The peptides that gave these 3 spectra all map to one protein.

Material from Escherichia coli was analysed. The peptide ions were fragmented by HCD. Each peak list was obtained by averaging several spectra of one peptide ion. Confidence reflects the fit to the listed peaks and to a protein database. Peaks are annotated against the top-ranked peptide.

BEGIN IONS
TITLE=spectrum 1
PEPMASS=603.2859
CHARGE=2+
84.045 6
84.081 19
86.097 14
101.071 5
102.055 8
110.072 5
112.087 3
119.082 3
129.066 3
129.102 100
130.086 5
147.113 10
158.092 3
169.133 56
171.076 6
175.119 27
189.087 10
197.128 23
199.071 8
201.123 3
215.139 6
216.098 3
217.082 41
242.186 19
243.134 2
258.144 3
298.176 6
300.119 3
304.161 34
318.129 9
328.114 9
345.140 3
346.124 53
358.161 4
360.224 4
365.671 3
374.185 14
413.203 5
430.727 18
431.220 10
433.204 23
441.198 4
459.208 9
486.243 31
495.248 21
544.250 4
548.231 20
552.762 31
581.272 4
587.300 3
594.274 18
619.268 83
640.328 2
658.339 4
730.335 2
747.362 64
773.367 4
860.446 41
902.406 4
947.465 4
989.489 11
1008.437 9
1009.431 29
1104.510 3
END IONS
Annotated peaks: 84.045: Imm-E-H2O | 84.081: Imm-K-NH3 | 86.097: Imm-L/I | 102.055: Imm-E | 112.087: Imm-R-NH3 | 158.092: y(1)-NH3 | 175.119: y(1) | 189.087: a(2) | 199.071: b(2)-H2O | 215.139: internal EL-CO | 217.082: b(2) | 242.186: internal LK | 243.134: internal EL | 304.161: y(2) | 318.129: a(3) | 328.114: b(3)-H2O | 346.124: b(3) | 358.161: internal N[Deamidated]EL | 365.671: y(6)-NH3²⁺ | 374.185: y(6)²⁺ | 430.727: y(7)²⁺ | 431.220: a(4) | 433.204: y(3) | 441.198: b(4)-H2O | 459.208: b(4) | 486.243: y(8)-H2O²⁺ | 495.248: y(8)²⁺ | 544.250: y(9)-NH3²⁺ | 548.231: y(4) | 552.762: y(9)²⁺ | 587.300: b(5) | 594.274: p-H2O²⁺ | 619.268: y(5) | 640.328: b(6)-H2O | 658.339: b(6) | 730.335: y(6)-NH3 | 747.362: y(6) | 773.367: b(7) | 860.446: y(7) | 902.406: b(8) | 989.489: y(8) | 1104.510: y(9)
Putative IDs: {"TN[Deamidated]ELKADEER": "99%"}

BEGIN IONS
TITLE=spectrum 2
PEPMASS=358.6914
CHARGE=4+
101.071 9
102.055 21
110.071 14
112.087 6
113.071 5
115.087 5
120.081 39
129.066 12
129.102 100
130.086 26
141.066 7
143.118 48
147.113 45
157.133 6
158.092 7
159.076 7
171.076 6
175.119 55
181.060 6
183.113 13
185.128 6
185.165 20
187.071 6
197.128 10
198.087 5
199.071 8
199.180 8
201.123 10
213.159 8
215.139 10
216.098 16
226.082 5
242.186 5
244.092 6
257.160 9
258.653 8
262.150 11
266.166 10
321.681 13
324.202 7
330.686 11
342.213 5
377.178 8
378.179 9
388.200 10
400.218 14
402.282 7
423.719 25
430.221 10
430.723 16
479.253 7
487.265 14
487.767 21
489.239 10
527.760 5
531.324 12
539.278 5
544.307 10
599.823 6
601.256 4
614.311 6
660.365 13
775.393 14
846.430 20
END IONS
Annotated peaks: 102.055: Imm-E | 112.087: Imm-R-NH3 | 129.102: y(1)-H2O | 130.086: y(1)-NH3 | 147.113: y(1) | 198.087: b(2)-H2O | 199.071: b(2)-NH3 | 216.098: b(2) | 257.160: y(4)-H2O²⁺ | 266.166: y(4)²⁺ | 321.681: y(5)-H2O²⁺ | 330.686: y(5)²⁺ | 378.179: b(7)-NH3²⁺ | 388.200: y(6)²⁺ | 402.282: y(3) | 423.719: y(7)²⁺ | 479.253: y(8)-NH3²⁺ | 487.767: y(8)²⁺ | 531.324: y(4) | 544.307: y(9)²⁺ | 599.823: y(10)-H2O²⁺ | 660.365: y(5) | 775.393: y(6) | 846.430: y(7)
Putative IDs: {"TNELKADEERVK": "99%"}

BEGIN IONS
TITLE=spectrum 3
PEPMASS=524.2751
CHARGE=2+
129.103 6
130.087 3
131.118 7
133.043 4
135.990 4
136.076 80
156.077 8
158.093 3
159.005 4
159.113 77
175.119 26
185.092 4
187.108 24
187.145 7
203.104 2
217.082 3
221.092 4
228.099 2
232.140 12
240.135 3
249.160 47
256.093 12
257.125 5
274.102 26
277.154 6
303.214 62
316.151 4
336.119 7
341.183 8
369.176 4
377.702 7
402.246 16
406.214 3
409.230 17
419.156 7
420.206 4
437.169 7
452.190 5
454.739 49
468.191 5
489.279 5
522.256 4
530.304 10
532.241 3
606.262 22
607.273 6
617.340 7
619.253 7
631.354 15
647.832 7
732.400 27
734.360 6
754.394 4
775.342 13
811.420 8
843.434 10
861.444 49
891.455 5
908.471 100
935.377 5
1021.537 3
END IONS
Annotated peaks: 158.093: y(1)-NH3 | 159.113: a(2) | 175.119: y(1) | 187.108: b(2) | 232.140: y(2) | 316.151: b(3) | 402.246: y(4) | 530.304: y(5) | 631.354: y(6) | 732.400: y(7) | 843.434: y(8)-H2O | 861.444: y(8)
Putative IDs: {"SVETTQGLGR": "99%"}

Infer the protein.
Trigger factor (tig, P0A850).

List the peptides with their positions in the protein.
SVETTQGLGR (4-13), TNELKADEER (357-366), TNELKADEERVK (357-368).

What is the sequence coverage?
The protein has 432 residues and they cover 22 of them (5%).